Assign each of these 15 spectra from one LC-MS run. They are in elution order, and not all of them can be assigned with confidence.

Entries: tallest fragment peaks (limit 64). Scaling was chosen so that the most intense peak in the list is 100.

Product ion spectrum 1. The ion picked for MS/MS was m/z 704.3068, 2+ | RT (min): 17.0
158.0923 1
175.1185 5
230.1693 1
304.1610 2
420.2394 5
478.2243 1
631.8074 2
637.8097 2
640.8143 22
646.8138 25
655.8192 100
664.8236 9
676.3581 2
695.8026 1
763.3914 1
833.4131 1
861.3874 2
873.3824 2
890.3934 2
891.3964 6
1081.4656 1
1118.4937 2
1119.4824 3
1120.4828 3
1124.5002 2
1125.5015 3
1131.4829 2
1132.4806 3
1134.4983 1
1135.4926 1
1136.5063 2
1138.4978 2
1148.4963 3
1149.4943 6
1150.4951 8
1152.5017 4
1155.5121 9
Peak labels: 175.1185 -> y1 +R, 304.1610 -> y2 +E, 478.2243 -> y4 +SS, 420.2394 -> b1 +(tmtpro)-D, 676.3581 -> b3 +QQ, 763.3914 -> b4 +S, 158.0923 -> y1-NH3, 890.3934 -> y8-H3PO4
Interpretation: (tmtpro)-DQQSS(ph)SSER 80%

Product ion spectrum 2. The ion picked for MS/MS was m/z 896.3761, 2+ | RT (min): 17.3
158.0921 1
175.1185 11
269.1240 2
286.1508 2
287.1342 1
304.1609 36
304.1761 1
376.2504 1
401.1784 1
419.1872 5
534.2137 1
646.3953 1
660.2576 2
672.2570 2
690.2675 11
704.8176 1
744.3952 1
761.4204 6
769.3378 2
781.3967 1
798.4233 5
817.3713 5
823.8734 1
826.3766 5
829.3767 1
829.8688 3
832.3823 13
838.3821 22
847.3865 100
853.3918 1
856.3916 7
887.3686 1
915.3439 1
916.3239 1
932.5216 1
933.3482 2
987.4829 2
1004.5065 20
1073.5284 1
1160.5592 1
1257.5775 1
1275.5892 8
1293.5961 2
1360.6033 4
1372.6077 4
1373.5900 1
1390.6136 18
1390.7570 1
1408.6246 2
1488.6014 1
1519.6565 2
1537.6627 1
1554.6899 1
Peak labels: 175.1185 -> y1 +R, 304.1609 -> y2 +E, 419.1872 -> y3 +D, 534.2137 -> y4 +D, 376.2504 -> b1 +(tmtpro)-A, 646.3953 -> b3 +NR, 761.4204 -> b4 +D, 1004.5065 -> b6 +QD, 1488.6014 -> b10, 158.0921 -> y1-NH3, 286.1508 -> y2-H2O, 287.1342 -> y2-NH3, 401.1784 -> y3-H2O, 690.2675 -> y6-H3PO4, 933.3482 -> y8-H3PO4, 744.3952 -> b4-NH3, 987.4829 -> b6-NH3, 1073.5284 -> b7-H2O, 1160.5592 -> b8-H3PO4, 1275.5892 -> b9-H3PO4, 1390.6136 -> b10-H3PO4, 1519.6565 -> b11-H3PO4, 847.3865 -> parent-H3PO4 2+, 887.3686 -> parent-H2O 2+
Interpretation: (tmtpro)-ANRDQDSS(ph)DDER 50%; alternatively (tmtpro)-ANRDQDS(ph)SDDER 50%
Species: Homo sapiens

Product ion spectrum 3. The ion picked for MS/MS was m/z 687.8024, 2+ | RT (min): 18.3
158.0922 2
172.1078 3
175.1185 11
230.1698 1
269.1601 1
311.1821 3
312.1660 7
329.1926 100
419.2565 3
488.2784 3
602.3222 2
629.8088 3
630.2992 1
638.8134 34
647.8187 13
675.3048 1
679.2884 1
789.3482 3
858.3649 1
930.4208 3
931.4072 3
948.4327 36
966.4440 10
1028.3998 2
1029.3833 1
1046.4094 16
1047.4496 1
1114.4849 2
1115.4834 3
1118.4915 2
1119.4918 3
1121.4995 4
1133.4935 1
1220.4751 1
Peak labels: 175.1185 -> y1 +R, 329.1926 -> y3 +PG, 675.3048 -> y7, 789.3482 -> y8 +N, 419.2565 -> b1 +(tmtpro)-N, 1046.4094 -> b7, 158.0922 -> y1-NH3, 311.1821 -> y3-H2O, 312.1660 -> y3-NH3, 858.3649 -> y9-H3PO4, 488.2784 -> b2-H3PO4, 602.3222 -> b3-H3PO4, 948.4327 -> b7-H3PO4, 1028.3998 -> b7-H2O, 1029.3833 -> b7-NH3, 638.8134 -> parent-H3PO4 2+, 679.2884 -> parent-NH3 2+
Interpretation: (tmtpro)-NS(ph)NSSGDPGR 99%
Modifications: a TMTpro tag on the N-terminus and phosphorylation on S2
Share of listed intensity explained: 80%
Species: Homo sapiens
Order not shown by the fragments: S4-D7, P8-G9

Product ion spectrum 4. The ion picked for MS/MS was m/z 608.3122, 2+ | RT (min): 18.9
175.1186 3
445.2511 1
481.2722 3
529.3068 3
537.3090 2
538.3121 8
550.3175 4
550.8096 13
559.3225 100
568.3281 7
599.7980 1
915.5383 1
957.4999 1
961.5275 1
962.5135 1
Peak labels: 175.1186 -> y1 +R, 445.2511 -> y4 +GNV, 559.3225 -> parent-H3PO4 2+, 599.7980 -> parent-NH3 2+
Interpretation: (tmtpro)-T(ph)REGNVR 90%
Modifications: a TMTpro tag on the N-terminus and phosphorylation on T1
Share of listed intensity explained: 70%
Order not shown by the fragments: T1-E3, G4-V6

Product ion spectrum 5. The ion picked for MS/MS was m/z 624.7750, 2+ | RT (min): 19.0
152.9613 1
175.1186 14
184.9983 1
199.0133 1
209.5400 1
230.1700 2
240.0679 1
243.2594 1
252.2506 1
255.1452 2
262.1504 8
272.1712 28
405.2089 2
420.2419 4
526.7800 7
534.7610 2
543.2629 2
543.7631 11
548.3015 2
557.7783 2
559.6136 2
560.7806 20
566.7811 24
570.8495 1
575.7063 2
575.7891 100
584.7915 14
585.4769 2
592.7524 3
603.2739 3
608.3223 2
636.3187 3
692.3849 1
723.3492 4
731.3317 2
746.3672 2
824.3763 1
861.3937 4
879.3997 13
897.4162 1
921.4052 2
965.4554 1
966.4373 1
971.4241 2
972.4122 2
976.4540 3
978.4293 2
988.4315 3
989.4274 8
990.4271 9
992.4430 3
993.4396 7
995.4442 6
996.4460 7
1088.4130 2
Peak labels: 175.1186 -> y1 +R, 272.1712 -> y2 +P, 420.2419 -> b1 +(tmtpro)-D, 636.3187 -> b3 +SE, 723.3492 -> b4 +S, 255.1452 -> y2-NH3, 731.3317 -> y7-H3PO4, 879.3997 -> b6-H3PO4, 976.4540 -> b7-H3PO4, 608.3223 -> a3, 575.7891 -> parent-H3PO4 2+
Interpretation: (tmtpro)-DSESSS(ph)PR 90%; alternatively (tmtpro)-DSESS(ph)SPR 5%
Modifications: a TMTpro tag on the N-terminus and phosphorylation on S6
Share of listed intensity explained: 49%
Species: Homo sapiens
Order not shown by the fragments: S2-E3, S5-S6

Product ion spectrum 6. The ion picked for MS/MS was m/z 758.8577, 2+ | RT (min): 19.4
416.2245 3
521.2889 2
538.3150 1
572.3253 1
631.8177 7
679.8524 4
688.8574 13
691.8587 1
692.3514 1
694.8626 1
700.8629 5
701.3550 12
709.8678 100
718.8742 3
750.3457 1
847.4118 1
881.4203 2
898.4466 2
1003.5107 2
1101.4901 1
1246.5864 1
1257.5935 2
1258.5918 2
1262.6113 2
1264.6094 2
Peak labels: 416.2245 -> y4, 572.3253 -> y5 +R, 521.2889 -> b2 +(tmtpro)-SE, 1101.4901 -> b6, 898.4466 -> y8-H3PO4, 847.4118 -> b5-H3PO4, 1003.5107 -> b6-H3PO4, 709.8678 -> parent-H3PO4 2+, 750.3457 -> parent-NH3 2+
Interpretation: (tmtpro)-SES(ph)QERPGSR 90%
Modifications: a TMTpro tag on the N-terminus and phosphorylation on S3
Share of listed intensity explained: 66%
Species: Homo sapiens
Order not shown by the fragments: S1-E2, S3-E5, P7-R10

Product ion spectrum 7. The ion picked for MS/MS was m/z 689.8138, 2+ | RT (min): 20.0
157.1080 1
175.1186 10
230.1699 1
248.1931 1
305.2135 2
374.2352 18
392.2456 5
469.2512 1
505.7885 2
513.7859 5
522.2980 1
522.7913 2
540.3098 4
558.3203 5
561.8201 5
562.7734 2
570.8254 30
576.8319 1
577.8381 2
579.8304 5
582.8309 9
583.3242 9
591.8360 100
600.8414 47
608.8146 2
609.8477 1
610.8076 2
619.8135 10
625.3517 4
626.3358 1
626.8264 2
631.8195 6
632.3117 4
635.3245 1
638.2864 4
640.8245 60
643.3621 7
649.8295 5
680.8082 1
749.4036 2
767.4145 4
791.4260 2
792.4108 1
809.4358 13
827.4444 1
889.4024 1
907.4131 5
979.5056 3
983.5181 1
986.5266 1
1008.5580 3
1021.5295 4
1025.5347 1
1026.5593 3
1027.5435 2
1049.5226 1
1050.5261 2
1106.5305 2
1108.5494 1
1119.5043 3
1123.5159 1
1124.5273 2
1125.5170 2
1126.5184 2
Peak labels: 175.1186 -> y1 +R, 643.3621 -> y6, 907.4131 -> y8 +PS(ph), 157.1080 -> y1-H2O, 625.3517 -> y6-H2O, 626.3358 -> y6-NH3, 809.4358 -> y8-H3PO4, 889.4024 -> y8-H2O, 638.2864 -> b3-H3PO4, 1106.5305 -> b8-H3PO4, 640.8245 -> parent-H3PO4 2+, 680.8082 -> parent-H2O 2+, 469.2512 -> int(PASGR), 305.2135 -> cleaved tag
Interpretation: (tmtpro)-S(ph)PS(ph)PASGRR 80%; alternatively (tmtpro)-S(ph)PSPAS(ph)GRR 10%
Species: Homo sapiens

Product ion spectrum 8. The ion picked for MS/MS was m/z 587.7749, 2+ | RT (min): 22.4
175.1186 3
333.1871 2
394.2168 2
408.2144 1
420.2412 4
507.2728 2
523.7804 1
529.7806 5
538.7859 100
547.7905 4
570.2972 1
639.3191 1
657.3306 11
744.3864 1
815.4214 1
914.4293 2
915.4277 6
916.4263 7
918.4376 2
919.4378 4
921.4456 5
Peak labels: 175.1186 -> y1 +R, 333.1871 -> y3 +AS, 420.2412 -> b1 +(tmtpro)-D, 507.2728 -> b2 +S, 570.2972 -> y6-H3PO4, 657.3306 -> y7-H3PO4, 744.3864 -> b5-H3PO4, 815.4214 -> b6-H3PO4, 538.7859 -> parent-H3PO4 2+
Interpretation: (tmtpro)-DSPAS(ph)ASR 95%
Modifications: a TMTpro tag on the N-terminus and phosphorylation on S5
Share of listed intensity explained: 75%
Order not shown by the fragments: P3-S5, A6-S7

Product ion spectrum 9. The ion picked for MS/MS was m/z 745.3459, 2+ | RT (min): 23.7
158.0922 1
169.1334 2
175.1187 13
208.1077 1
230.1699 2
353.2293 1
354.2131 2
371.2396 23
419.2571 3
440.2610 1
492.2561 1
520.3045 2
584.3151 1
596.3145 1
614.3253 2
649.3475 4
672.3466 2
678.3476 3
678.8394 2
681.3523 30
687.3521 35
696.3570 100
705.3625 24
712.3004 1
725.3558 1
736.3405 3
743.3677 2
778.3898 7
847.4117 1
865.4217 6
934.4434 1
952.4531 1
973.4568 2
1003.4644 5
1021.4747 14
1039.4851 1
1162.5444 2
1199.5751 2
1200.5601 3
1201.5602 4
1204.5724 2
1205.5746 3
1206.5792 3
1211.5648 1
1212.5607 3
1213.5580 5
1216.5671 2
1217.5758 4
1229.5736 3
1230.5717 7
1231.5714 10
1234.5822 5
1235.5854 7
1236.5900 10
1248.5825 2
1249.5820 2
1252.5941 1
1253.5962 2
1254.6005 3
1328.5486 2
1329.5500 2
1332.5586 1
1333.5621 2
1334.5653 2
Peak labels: 175.1187 -> y1 +R, 371.2396 -> y3 +PV, 712.3004 -> y6 +SSS(ph), 419.2571 -> b1 +(tmtpro)-N, 520.3045 -> b2 +T, 649.3475 -> b3 +E, 778.3898 -> b4 +E, 865.4217 -> b5 +S, 952.4531 -> b6 +S, 158.0922 -> y1-NH3, 353.2293 -> y3-H2O, 354.2131 -> y3-NH3, 440.2610 -> y4-H3PO4, 614.3253 -> y6-H3PO4, 743.3677 -> y7-H3PO4, 973.4568 -> y9-H3PO4, 847.4117 -> b5-H2O, 934.4434 -> b6-H2O, 1021.4747 -> b7-H3PO4, 696.3570 -> parent-H3PO4 2+, 736.3405 -> parent-H2O 2+
Interpretation: (tmtpro)-NTEESSS(ph)PVR 99%
Modifications: a TMTpro tag on the N-terminus and phosphorylation on S7
Share of listed intensity explained: 48%
Species: Homo sapiens
Order not shown by the fragments: P8-V9

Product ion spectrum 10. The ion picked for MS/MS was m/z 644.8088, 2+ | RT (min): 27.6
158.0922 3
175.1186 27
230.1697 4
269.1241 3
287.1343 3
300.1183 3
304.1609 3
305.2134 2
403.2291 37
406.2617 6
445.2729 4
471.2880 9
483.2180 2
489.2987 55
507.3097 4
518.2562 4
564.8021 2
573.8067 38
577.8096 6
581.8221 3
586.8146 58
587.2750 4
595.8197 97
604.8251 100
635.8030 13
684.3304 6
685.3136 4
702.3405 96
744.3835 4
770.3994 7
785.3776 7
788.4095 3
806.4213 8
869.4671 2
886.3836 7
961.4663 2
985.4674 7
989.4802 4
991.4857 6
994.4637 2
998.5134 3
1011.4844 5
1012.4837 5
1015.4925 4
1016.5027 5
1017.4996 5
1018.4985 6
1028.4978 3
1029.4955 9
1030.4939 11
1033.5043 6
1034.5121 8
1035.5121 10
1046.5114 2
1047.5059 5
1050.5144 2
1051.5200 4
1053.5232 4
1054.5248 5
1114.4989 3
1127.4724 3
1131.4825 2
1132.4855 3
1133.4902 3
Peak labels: 175.1186 -> y1 +R, 304.1609 -> y2 +E, 403.2291 -> y3 +V, 518.2562 -> y4 +D, 702.3405 -> y6 +PS, 406.2617 -> b1 +(tmtpro)-T, 587.2750 -> b2 +T(ph), 684.3304 -> b3 +P, 886.3836 -> b5 +SD, 1114.4989 -> b7 +VE, 158.0922 -> y1-NH3, 287.1343 -> y2-NH3, 685.3136 -> y6-NH3, 785.3776 -> y7-H3PO4, 489.2987 -> b2-H3PO4, 788.4095 -> b5-H3PO4, 595.8197 -> parent-H3PO4 2+, 635.8030 -> parent-H2O 2+, 300.1183 -> int(PSD), 305.2134 -> cleaved tag
Interpretation: (tmtpro)-TT(ph)PSDVER 95%; alternatively (tmtpro)-TTPS(ph)DVER 5%
Modifications: a TMTpro tag on the N-terminus and phosphorylation on T2
Share of listed intensity explained: 50%
Species: Homo sapiens
Order not shown by the fragments: none

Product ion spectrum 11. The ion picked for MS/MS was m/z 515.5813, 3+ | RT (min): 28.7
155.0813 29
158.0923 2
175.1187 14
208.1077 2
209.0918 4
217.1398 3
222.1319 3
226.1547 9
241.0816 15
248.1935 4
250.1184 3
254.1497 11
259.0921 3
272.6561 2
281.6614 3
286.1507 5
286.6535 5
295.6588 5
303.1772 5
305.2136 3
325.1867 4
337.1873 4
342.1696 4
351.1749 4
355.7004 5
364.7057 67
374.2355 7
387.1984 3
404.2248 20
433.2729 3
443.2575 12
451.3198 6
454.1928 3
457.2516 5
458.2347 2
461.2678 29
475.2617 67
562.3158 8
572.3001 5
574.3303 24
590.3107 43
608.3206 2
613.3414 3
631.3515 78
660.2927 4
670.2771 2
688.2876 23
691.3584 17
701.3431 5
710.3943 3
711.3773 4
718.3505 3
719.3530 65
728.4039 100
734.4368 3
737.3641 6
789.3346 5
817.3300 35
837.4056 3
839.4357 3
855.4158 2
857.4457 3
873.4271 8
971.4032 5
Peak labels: 175.1187 -> y1 +R, 303.1772 -> y2 +Q, 404.2248 -> y3 +T, 475.2617 -> y4 +A, 574.3303 -> y5 +V, 631.3515 -> y6 +G, 728.4039 -> y7 +P, 364.7057 -> y7 2+, 857.4457 -> y8 +E, 688.2876 -> b3 +(tmtpro)-S(ph)SE, 817.3300 -> b4 +E, 971.4032 -> b6 +PG, 158.0923 -> y1-NH3, 286.1507 -> y2-NH3, 387.1984 -> y3-NH3, 457.2516 -> y4-H2O, 458.2347 -> y4-NH3, 613.3414 -> y6-H2O, 710.3943 -> y7-H2O, 711.3773 -> y7-NH3, 355.7004 -> y7-H2O 2+, 839.4357 -> y8-H2O, 461.2678 -> b2-H3PO4, 590.3107 -> b3-H3PO4, 670.2771 -> b3-H2O, 719.3530 -> b4-H3PO4, 873.4271 -> b6-H3PO4, 660.2927 -> a3, 789.3346 -> a4, 155.0813 -> int(PG), 241.0816 -> int(EE-H2O), 254.1497 -> int(PGV), 259.0921 -> int(EE), 325.1867 -> int(PGVA), 305.2136 -> cleaved tag
Interpretation: (tmtpro)-S(ph)SEEPGVATQR 75%; alternatively (tmtpro)-SS(ph)EEPGVATQR 25%
Species: Homo sapiens

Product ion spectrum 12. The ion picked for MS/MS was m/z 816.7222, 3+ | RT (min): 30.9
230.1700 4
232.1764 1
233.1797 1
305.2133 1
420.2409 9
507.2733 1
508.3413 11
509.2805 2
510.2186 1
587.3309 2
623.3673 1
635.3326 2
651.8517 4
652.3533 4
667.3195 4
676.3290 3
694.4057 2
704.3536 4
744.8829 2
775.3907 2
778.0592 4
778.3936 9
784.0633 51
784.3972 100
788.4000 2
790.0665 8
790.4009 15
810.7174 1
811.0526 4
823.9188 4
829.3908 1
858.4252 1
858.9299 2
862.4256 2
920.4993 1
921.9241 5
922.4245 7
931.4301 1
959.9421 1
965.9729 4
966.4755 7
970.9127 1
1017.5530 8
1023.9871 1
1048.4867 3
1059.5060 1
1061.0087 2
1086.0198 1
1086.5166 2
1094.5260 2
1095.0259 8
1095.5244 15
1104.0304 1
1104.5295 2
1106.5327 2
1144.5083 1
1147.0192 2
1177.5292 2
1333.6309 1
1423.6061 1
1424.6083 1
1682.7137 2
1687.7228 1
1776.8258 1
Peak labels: 508.3413 -> y2 +GK(tmtpro), 623.3673 -> y3 +D, 694.4057 -> y4 +A, 920.4993 -> y6 +PE, 1017.5530 -> y7 +P, 509.2805 -> y7 2+, 587.3309 -> y8 2+ +R, 651.8517 -> y9 2+ +E, 744.8829 -> y11 2+ +GE, 788.4000 -> y12 2+ +S, 823.9188 -> y13 2+ +A, 420.2409 -> b1 +(tmtpro)-D, 507.2733 -> b2 +S, 635.3326 -> b3 +Q, 970.9127 -> b15 2+, 858.4252 -> y14-H3PO4 2+, 965.9729 -> y16-H3PO4 2+, 704.3536 -> b4-H3PO4, 775.3907 -> b5-H3PO4, 862.4256 -> b6-H3PO4, 1048.4867 -> b8-H3PO4, 1177.5292 -> b9-H3PO4, 1333.6309 -> b10-H3PO4, 667.3195 -> b10-H3PO4 2+, 921.9241 -> b15-H3PO4 2+, 784.0633 -> parent-H3PO4 3+, 810.7174 -> parent-H2O 3+, 811.0526 -> parent-NH3 3+, 510.2186 -> int(PPEAD), 305.2133 -> cleaved tag, 652.3533 -> y9 2+ isotope, 784.3972 -> parent-H3PO4 3+ isotope, 858.9299 -> y14-H3PO4 2+ isotope, 922.4245 -> b15-H3PO4 2+ isotope, 966.4755 -> y16-H3PO4 2+ isotope
Interpretation: (tmtpro)-DSQS(ph)ASGEERPPEADGK(tmtpro) 99%
Modifications: a TMTpro tag on the N-terminus, phosphorylation on S4 and a TMTpro tag on K17
Share of listed intensity explained: 73%
Species: Homo sapiens
Order not shown by the fragments: G7-E8, P12-E13, G16-K17

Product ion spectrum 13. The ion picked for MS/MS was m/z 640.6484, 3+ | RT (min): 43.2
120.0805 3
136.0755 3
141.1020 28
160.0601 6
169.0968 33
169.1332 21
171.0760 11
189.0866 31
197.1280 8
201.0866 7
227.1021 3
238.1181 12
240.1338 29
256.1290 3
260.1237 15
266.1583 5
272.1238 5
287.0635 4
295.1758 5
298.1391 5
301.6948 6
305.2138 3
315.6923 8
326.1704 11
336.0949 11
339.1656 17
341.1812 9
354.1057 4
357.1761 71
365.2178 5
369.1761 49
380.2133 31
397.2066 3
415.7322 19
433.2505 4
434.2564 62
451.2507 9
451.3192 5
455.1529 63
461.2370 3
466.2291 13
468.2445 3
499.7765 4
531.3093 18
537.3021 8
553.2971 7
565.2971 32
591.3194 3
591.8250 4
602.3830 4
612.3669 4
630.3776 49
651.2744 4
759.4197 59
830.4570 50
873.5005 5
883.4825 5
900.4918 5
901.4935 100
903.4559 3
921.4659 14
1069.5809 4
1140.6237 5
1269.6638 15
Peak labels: 287.0635 -> y2 +S(ph)T, 455.1529 -> y4 +PA, 651.2744 -> y6 +PV, 434.2564 -> b1 +(tmtpro)-E, 531.3093 -> b2 +P, 630.3776 -> b3 +V, 759.4197 -> b4 +E, 830.4570 -> b5 +A, 901.4935 -> b6 +A, 1069.5809 -> b8 +PA, 1140.6237 -> b9 +A, 1269.6638 -> b10 +E, 189.0866 -> y2-H3PO4, 260.1237 -> y3-H3PO4, 357.1761 -> y4-H3PO4, 553.2971 -> y6-H3PO4, 921.4659 -> y10-H3PO4, 612.3669 -> b3-H2O, 883.4825 -> b6-H2O, 602.3830 -> a3, 873.5005 -> a6, 141.1020 -> int(AP-CO), 169.0968 -> int(AP), 169.1332 -> int(PV-CO), 197.1280 -> int(PV), 201.0866 -> int(EA), 227.1021 -> int(EP), 240.1338 -> int(AAP), 272.1238 -> int(EAA), 298.1391 -> int(AEP), 326.1704 -> int(PVE), 336.0949 -> int(PAS(ph)), 365.2178 -> int(PVPA), 369.1761 -> int(EAAP), 397.2066 -> int(PVEA), 466.2291 -> int(PAAEP), 468.2445 -> int(PVEAA), 565.2971 -> int(PVEAAP), 305.2138 -> cleaved tag
Interpretation: (tmtpro)-EPVEAAPAAEPVPAS(ph)T 75%; alternatively (tmtpro)-EPVEAAPAAEPVPAST(ph) 20%
Species: Homo sapiens

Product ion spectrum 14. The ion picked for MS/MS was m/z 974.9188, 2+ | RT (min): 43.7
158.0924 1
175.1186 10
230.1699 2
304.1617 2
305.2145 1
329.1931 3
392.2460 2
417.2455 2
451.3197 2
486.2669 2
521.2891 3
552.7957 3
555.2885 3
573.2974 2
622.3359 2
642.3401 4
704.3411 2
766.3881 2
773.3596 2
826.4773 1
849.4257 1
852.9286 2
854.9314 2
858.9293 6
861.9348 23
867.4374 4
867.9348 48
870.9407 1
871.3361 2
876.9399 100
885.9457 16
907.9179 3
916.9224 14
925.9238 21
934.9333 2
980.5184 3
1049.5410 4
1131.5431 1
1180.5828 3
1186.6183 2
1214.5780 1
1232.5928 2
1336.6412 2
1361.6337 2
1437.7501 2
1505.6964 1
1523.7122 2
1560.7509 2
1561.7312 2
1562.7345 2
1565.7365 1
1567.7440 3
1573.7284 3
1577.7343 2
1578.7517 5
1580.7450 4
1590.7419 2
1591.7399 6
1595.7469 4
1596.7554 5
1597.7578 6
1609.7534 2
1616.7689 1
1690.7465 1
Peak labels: 175.1186 -> y1 +R, 304.1617 -> y2 +E, 417.2455 -> y3 +L, 392.2460 -> b1 +(tmtpro)-S, 521.2891 -> b2 +E, 622.3359 -> b3 +T, 766.3881 -> b5 +GS, 867.4374 -> b6 +T, 980.5184 -> b7 +I, 158.0924 -> y1-NH3, 486.2669 -> y4-H3PO4, 573.2974 -> y5-H3PO4, 704.3411 -> y6-H3PO4, 871.3361 -> y7-H3PO4, 849.4257 -> b6-H2O, 1049.5410 -> b8-H3PO4, 1180.5828 -> b9-H3PO4, 925.9238 -> parent-H3PO4 2+, 305.2145 -> cleaved tag
Interpretation: (tmtpro)-SETGSTIS(ph)MSS(ph)LER 85%; alternatively (tmtpro)-SETGSTIS(ph)MS(ph)SLER 15%
Modifications: a TMTpro tag on the N-terminus, phosphorylation on S8 and phosphorylation on S11
Share of listed intensity explained: 19%
Species: Homo sapiens
Order not shown by the fragments: G4-S5, S8-S11

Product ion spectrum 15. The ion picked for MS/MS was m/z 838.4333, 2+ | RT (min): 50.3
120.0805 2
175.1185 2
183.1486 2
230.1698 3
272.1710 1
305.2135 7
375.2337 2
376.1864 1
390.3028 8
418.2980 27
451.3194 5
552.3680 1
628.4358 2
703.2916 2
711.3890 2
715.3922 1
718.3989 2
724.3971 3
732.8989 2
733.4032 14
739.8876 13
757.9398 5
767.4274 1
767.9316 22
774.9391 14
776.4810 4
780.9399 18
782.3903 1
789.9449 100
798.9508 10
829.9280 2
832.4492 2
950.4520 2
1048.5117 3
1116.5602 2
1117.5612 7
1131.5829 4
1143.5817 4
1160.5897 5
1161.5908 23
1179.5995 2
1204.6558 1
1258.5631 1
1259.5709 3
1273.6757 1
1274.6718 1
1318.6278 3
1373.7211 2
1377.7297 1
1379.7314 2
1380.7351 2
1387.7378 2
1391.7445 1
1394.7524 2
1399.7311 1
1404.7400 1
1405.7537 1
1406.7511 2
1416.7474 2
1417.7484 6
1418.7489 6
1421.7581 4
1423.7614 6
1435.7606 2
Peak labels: 375.2337 -> y3 +SRI, 1258.5631 -> y12, 418.2980 -> b1 +(tmtpro)-L, 628.4358 -> b3 +PI, 950.4520 -> y10-H3PO4, 1160.5897 -> y12-H3PO4, 390.3028 -> a1, 829.9280 -> parent-NH3 2+, 305.2135 -> cleaved tag
Interpretation: (tmtpro)-LPIS(ph)SGSTSSSRI 20%; alternatively (tmtpro)-LPISS(ph)GSTSSSRI 20%; alternatively (tmtpro)-LPISSGSTSS(ph)SRI 15%; alternatively (tmtpro)-LPISSGS(ph)TSSSRI 15%

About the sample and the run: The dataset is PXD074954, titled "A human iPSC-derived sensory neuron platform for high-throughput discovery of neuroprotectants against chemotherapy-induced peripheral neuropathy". The sample was sourced from Homo sapiens. Sample conditions: run type: fraction series; extract: Fe-NTA phosphopeptide enrichment; fraction: 17. Digestion of the proteins employed trypsin. Instrument: Orbitrap Ascend, HCD.